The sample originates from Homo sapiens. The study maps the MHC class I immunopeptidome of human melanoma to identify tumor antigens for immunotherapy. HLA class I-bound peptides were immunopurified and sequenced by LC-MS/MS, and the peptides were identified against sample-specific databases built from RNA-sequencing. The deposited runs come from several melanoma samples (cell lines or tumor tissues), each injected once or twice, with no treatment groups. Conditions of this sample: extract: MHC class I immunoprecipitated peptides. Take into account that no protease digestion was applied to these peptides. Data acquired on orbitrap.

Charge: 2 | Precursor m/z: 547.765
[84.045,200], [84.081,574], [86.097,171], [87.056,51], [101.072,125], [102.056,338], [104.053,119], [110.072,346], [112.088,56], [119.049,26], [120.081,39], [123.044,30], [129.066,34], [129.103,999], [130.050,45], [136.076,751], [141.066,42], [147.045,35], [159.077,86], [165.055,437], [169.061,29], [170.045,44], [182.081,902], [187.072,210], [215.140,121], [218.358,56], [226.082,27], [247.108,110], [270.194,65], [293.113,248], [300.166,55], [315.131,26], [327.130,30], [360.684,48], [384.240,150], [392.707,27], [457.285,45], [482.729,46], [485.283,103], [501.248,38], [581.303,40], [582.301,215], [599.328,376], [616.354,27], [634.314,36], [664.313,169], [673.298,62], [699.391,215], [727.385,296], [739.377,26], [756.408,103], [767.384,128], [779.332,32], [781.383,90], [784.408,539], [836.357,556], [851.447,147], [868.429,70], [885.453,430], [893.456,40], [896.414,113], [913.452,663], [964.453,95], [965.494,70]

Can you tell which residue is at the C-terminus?
That is tyrosine (Y).

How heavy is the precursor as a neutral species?
1093.515 Da [(m/z − 1.00728) × 2].

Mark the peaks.
- y(1), 182.08
- b(2), 270.19
- b(3), 384.24
- b(4), 485.28
- b(5), 599.33
- b(5)^2, 300.17
- b(6), 727.39
- b(7), 784.41
- b(7)^2, 392.71
- b(8), 913.45
- y(2)-H2O, 293.11
- b(5)-NH3, 582.30
- b(7)-NH3, 767.38
- b(8)-NH3, 896.41
- a(4), 457.29
- a(6), 699.39
- a(7), 756.41
- a(8), 885.45
- internal GE-CO, 159.08
- internal GE-H2O, 169.06
- internal GE, 187.07
- internal QGE, 315.13
- immonium E-H2O, 84.05
- immonium L/I, 86.10
- immonium N, 87.06
- immonium Q, 101.07
- immonium E, 102.06
- immonium R-NH3, 112.09
- immonium Y, 136.08

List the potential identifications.
RLNTNQGEY
Assignment confidence: almost certain, 99%